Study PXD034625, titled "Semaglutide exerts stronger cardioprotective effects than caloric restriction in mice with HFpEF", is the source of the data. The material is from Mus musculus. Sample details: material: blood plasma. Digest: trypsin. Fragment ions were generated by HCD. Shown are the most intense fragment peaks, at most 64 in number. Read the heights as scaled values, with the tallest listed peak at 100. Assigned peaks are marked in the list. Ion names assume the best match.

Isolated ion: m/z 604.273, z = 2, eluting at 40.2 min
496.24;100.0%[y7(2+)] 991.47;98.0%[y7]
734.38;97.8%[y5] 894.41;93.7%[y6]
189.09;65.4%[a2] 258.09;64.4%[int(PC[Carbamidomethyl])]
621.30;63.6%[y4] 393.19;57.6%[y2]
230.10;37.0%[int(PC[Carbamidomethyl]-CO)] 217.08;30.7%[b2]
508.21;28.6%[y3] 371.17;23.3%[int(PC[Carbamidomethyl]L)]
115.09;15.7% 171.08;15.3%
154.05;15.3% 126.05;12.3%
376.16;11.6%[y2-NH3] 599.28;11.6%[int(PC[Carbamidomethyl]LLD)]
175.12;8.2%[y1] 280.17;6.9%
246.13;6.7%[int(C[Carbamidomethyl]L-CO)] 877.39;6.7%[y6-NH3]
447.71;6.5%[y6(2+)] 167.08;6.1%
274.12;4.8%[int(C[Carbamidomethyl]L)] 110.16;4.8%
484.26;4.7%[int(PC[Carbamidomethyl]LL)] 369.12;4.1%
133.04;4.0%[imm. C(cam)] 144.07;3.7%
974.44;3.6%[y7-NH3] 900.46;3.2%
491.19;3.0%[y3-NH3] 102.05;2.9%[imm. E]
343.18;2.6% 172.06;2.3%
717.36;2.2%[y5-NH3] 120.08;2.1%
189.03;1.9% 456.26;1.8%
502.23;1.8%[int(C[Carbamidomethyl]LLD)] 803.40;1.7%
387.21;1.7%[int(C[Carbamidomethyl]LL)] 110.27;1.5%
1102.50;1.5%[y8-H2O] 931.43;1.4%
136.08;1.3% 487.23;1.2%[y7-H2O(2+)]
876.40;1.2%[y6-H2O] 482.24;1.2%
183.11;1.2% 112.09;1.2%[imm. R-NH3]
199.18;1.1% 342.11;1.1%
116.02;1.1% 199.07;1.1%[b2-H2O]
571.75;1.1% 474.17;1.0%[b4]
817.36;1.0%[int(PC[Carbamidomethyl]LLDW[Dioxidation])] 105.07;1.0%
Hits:
1. SEPC[Carbamidomethyl]LLDW[Dioxidation]R (confidence 0.90)
Modified residues: carbamidomethylation on C4 and dioxidation on W8; Chemical formula: C51H78N14O18S; Monoisotopic mass: 1206.5339 Da; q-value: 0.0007; From protein: Leukemia inhibitory factor receptor (Lifr, P42703); Protein positions: 662-670; Protein's organism: Mus musculus; Observed mass: 1206.531 Da; Order taken from the database: S1-E2